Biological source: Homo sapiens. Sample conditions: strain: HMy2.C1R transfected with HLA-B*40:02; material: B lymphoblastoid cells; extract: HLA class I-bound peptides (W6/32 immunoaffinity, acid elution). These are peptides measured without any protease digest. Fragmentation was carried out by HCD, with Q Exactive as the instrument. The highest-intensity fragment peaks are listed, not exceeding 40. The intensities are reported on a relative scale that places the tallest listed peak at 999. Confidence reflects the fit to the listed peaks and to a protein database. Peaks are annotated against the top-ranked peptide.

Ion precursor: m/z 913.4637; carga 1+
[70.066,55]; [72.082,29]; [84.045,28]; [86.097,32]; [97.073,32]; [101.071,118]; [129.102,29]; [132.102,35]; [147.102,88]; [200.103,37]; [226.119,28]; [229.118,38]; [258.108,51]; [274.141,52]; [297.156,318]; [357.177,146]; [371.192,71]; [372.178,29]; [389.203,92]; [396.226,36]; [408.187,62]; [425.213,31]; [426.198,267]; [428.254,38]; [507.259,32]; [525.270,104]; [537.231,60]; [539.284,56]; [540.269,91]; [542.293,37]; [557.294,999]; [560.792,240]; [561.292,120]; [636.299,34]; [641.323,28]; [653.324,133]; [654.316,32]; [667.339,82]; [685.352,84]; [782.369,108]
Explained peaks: 70.07 [Imm-P] | 72.08 [Imm-V] | 84.05 [Imm-E-H2O] | 86.10 [Imm-L/I] | 101.07 [Imm-Q] | 132.10 [y1] | 200.10 [internal-AQ] | 226.12 [internal-QP] | 229.12 [b2] | 258.11 [internal-EQ] | 297.16 [internal-QPA] | 357.18 [b3] | 371.19 [y3-H2O] | 389.20 [y3] | 425.21 [internal-QPAQ] | 426.20 [internal-EQPA] | 507.26 [b5-H2O] | 525.27 [b5] | 539.28 [y5-H2O] | 540.27 [y5-NH3] | 557.29 [y5] | 636.30 [b6-NH3] | 653.32 [b6] | 667.34 [y6-H2O] | 685.35 [y6] | 782.37 [b7]
Proposed peptide: VEQPAQEL
ID confidence: secure
Molecular formula: C39H64N10O15; Error: +1.3 ppm; Matched intensity: 78%; Backbone bonds with an ion: 5 of 7; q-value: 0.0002; Protein match: Zinc finger protein ZFAT (ZFAT, Q9P243); Position in protein: 1236-1243; Taxon: Homo sapiens; Neutral mass: 912.456 Da; Residues the ladder does not order: V1-E2, P4-A5